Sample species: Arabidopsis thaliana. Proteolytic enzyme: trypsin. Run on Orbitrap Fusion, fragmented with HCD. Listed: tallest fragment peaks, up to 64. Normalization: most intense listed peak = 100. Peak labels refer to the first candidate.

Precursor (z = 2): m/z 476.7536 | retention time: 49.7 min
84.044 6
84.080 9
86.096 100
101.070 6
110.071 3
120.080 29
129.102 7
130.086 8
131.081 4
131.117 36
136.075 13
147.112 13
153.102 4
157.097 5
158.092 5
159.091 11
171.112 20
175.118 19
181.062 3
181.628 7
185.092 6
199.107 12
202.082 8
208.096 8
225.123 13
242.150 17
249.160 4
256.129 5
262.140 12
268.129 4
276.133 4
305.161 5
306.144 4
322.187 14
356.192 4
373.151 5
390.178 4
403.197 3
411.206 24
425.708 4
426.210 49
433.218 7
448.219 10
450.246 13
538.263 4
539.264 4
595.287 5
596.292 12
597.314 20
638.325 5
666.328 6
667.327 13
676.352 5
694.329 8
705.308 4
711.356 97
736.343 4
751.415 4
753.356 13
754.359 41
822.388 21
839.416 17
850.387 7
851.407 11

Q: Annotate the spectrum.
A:
y1 175.118
y2 322.187
y3 450.246
y4 597.314
y5 711.356
y6 839.416
b2 242.150
b3 356.192
y1-17 158.092
y2-17 305.161
y3-17 433.218
y5-17 694.329
y6-17 822.388
b2-17 225.123
FQ internal 276.133
QNF internal 390.178
Q-17 immonium 84.044
L/I immonium 86.096
Q immonium 101.070
F immonium 120.080

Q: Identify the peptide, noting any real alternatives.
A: LQNFQFR
How sure: confident
Likely also present: TPSAFWDK, 2+, precursor 476.23. Ions: y1 147.112, b2 199.107, y2 262.140, y3 448.219, y4 595.287, y5 666.328, y6 753.356